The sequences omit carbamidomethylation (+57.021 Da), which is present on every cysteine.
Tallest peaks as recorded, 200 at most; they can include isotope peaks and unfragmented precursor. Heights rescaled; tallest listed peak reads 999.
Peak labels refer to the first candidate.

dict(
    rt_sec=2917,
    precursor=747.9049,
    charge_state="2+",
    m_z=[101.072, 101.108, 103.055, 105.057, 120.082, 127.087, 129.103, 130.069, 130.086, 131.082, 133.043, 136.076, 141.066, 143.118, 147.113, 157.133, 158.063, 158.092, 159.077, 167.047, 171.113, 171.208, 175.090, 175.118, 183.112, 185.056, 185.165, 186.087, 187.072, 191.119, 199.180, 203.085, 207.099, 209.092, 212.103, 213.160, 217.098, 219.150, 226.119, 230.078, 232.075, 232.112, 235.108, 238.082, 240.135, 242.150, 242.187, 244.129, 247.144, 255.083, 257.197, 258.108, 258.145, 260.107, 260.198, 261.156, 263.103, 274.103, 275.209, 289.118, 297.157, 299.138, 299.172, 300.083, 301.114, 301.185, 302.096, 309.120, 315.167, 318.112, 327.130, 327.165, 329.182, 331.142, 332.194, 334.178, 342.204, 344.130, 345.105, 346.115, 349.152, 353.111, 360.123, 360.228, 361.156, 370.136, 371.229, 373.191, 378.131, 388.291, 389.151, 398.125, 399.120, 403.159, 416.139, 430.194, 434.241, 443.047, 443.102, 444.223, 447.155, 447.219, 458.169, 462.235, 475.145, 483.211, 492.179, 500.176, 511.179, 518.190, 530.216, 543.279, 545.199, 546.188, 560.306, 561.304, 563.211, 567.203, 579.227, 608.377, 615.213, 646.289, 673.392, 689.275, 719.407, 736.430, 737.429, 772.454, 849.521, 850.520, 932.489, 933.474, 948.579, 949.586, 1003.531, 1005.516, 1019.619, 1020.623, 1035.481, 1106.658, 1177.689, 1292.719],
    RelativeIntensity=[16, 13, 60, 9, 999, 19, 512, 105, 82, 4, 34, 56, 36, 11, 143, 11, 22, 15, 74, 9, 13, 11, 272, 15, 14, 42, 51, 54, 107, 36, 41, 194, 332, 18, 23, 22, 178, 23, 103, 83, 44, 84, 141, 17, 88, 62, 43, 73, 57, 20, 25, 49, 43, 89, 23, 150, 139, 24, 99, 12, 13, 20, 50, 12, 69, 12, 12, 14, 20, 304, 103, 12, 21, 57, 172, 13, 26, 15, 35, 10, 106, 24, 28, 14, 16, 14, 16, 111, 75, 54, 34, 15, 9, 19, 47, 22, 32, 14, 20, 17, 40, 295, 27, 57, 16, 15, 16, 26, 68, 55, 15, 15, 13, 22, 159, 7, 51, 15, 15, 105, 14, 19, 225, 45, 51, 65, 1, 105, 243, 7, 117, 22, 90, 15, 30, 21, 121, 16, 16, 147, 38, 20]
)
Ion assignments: 147.113 y1 +K, 275.209 y2 +K, 388.291 y3 +I, 608.377 y5 +GY, 736.430 y6 +Q, 849.521 y7 +I, 948.579 y8 +V, 1019.619 y9 +A, 1106.658 y10 +S, 1177.689 y11 +A, 1292.719 y12 +D, 203.085 b2 +MA, 318.112 b3 +D, 389.151 b4 +A, 646.289 b7 +SAV, 129.103 y1-H2O, 130.086 y1-NH3, 257.197 y2-H2O, 719.407 y6-NH3, 458.169 b5-H2O, 175.090 a2, 361.156 a4, 240.135 int SAV-H2O, 258.108 int ADA, 258.145 int SAV, 274.103 int DAS, 299.172 int IQG, 329.182 int ASAV, 334.178 int GYI, 349.152 int QGY, 371.229 int SAVI, 462.235 int IQGY, 101.072 imm Q, 101.108 imm K, 136.076 imm Y, 737.429 y6 13C, 850.520 y7 13C, 949.586 y8 13C, 1020.623 y9 13C
Proposed sequence: MADASAVIQGYIKK, probability 0.99
PTMs: none | Formula: C66H111N17O20S | Precursor error: +2.7 ppm | Intensity explained: 35% | Neutral mass: 1493.795 Da | Residues the ladder does not order: M1-A2, G10-Y11
Probable second peptide in the scan: FDDNACVLIDANK (2+), giving 261.156 y2, 263.103 b2, 332.194 y3, 378.131 b3, 447.219 y4, 560.306 y5, 563.211 b5, 673.392 y6, 772.454 y7, 932.489 y8, 1003.531 y9

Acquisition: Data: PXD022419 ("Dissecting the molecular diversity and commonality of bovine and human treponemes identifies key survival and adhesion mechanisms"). Conditions of this sample: material: cell pellet. The sample was digested using trypsin. Instrument: Q Exactive.